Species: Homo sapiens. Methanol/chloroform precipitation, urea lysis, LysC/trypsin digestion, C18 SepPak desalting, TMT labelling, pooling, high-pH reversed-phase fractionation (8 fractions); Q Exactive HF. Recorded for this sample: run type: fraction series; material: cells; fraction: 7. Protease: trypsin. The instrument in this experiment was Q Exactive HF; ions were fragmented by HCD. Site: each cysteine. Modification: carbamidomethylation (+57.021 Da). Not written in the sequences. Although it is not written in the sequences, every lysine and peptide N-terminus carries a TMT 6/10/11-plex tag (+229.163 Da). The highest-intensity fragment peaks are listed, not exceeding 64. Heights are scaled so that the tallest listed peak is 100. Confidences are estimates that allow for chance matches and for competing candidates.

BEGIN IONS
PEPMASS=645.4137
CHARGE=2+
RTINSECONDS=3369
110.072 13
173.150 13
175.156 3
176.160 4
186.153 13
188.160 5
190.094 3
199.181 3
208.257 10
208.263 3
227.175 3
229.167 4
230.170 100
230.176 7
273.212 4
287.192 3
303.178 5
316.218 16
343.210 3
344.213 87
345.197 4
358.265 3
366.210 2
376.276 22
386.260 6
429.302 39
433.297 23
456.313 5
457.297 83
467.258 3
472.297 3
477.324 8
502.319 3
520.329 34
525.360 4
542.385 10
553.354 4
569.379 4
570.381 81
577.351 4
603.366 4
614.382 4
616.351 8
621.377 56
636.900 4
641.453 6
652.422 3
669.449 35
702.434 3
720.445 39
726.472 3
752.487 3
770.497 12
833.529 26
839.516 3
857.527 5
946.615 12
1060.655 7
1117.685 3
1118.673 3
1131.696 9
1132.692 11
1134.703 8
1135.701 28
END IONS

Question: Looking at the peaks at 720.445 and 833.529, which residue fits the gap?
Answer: A gap of 113.084 fits leucine or isoleucine (L/I), residue mass 113.084.

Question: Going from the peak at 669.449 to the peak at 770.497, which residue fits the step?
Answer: The distance between the peaks is 101.048, which fits the residue mass of threonine (T), 101.048.

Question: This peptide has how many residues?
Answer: 8 residues.

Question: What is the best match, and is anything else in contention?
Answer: NLLVTSGK 0.99

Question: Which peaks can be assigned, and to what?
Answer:
* 230.170 = cleaved tag
* 344.213 = b1
* 457.297 = b2
* 570.381 = b3
* 621.377 = y4
* 720.445 = y5
* 429.302 = a2
* 669.449 = b4
* 520.329 = y3
* 833.529 = y6
* 433.297 = y2
* 376.276 = y1
* 316.218 = a1
* 770.497 = b5
* 946.615 = y7
* 542.385 = a3
* 641.453 = a4
* 857.527 = b6
* 636.900 = p-NH3++
* 553.354 = b3-NH3
* 603.366 = y4-H2O
* 839.516 = b6-H2O
* 227.175 = internal LL
* 358.265 = y1-H2O
* 502.319 = y3-H2O
* 752.487 = b5-H2O
* 199.181 = internal LL-CO
* 702.434 = y5-H2O
* 652.422 = b4-NH3